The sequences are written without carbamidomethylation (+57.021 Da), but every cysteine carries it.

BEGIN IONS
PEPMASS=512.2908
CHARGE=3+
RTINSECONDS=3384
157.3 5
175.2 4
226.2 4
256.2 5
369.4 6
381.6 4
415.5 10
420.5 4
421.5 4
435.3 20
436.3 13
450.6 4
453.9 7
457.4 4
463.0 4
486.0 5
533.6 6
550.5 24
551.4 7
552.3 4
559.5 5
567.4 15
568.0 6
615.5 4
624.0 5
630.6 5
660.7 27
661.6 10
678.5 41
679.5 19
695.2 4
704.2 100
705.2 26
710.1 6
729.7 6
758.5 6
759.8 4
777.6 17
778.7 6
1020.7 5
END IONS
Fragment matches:
- y1+, 175.2
- y3+, 435.3
- y4+, 550.5
- y5+, 678.5
- y6+, 777.6
- y8+, 1020.7
- y9++, 567.4
- y11++, 660.7
- y12++, 704.2
- b6+, 630.6
- b7+, 758.5
- y1-H2O+, 157.3
- b8-H2O++, 420.5
- b11-H2O++, 615.5
- y4+ iso1, 551.4
- y5+ iso1, 679.5
- y6+ iso1, 778.7
Best hit: KSSVLDKVQDFLR
Confidence: secure, 99%
Next best: n/a
Chemical formula: C68H115N19O21; Calculated mass: 1533.8515 Da; Precursor mass error: -0.6 ppm; Explained intensity: 67%; Backbone bonds with an ion: 10 of 12; Protein match: Phospholipase B-like (PLBD1, A0A8D1QID7)

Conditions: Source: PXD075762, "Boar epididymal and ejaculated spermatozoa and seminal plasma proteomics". Material from Sus scrofa domesticus was analysed. Sample conditions: strain: Pietrain; material: epididymal spermatozoa; health: mature fertile; fraction: gel band 15; extract: SDS extraction, SDS-PAGE in-gel tryptic digest. The protease used was trypsin. Instrument = LTQ Orbitrap Velos; fragmentation = CID. Fragments were measured at unit resolution, so match them within 0.5 m/z.